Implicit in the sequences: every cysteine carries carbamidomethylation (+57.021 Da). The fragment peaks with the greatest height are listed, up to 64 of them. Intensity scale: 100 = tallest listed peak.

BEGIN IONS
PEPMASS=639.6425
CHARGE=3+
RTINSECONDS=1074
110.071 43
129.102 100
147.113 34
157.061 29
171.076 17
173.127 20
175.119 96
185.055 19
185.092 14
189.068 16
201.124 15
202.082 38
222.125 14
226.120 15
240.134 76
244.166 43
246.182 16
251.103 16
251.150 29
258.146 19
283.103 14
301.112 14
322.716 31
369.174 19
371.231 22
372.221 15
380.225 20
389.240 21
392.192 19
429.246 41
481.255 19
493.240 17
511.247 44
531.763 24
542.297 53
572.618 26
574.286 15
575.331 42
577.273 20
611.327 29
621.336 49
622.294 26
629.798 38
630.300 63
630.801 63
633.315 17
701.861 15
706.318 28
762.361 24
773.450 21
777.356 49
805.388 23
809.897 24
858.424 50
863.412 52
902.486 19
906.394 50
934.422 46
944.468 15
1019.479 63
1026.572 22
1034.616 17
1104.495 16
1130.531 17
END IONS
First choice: SNPSENEEKEAQSQLVK
Certainty: 90%
Competing matches: nothing close
PTMs: none; Calculated monoisotopic mass: 1915.9123 Da; Error: -3.5 ppm; Matched intensity: 20%; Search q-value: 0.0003; Order not shown by the fragments: S1-N2, S4-E5, N6-K9, A11-S13, Q14-L15
Fragment matches: 147.113 y1; 246.182 y2; 244.166 y4++; 773.450 y7; 902.486 y8; 701.861 y12++; 809.897 y14++; 858.424 y15++; 572.618 y15+++; 202.082 b2; 129.102 y1-H2O; 185.055 b2-NH3

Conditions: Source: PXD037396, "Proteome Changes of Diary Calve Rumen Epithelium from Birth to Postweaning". The sample under study is from Bos taurus. Sample details: strain: Holstein; material: rumen epithelium. Digestion was done with trypsin. Fragmentation by HCD; spectra measured on Q Exactive HF.